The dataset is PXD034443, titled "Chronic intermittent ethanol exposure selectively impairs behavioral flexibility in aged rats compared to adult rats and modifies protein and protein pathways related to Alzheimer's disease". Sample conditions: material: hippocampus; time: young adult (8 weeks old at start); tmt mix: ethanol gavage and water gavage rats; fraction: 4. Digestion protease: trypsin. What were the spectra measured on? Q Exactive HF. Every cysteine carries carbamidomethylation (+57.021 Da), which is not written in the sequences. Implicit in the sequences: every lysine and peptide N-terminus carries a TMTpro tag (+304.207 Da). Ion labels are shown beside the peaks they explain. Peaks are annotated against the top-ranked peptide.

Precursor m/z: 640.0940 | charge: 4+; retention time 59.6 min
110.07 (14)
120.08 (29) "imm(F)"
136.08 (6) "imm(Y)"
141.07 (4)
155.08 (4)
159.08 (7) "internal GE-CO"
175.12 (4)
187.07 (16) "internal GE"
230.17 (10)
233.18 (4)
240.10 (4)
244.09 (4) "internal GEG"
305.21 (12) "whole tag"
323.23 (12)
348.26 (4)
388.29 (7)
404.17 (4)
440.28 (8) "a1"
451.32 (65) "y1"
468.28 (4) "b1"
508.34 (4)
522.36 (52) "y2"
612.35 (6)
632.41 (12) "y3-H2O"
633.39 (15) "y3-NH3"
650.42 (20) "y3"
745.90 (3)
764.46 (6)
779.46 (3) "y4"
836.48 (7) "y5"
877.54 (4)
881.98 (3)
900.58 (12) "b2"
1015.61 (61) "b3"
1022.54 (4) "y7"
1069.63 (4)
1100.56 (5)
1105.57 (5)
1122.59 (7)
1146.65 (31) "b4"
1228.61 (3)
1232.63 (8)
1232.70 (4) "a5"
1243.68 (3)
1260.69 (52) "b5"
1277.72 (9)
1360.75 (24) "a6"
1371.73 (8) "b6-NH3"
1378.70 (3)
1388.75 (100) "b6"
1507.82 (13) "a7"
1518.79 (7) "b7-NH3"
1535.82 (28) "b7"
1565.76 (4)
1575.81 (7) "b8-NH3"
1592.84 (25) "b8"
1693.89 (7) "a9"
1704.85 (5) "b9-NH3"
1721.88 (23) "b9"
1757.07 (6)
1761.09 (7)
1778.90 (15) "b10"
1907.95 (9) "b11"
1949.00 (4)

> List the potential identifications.
YKDMNQFGEGEQAK
Match probability: 0.99

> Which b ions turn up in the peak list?
b1, b2, b3, b4, b5, b6, b7, b8, b9, b10 and b11.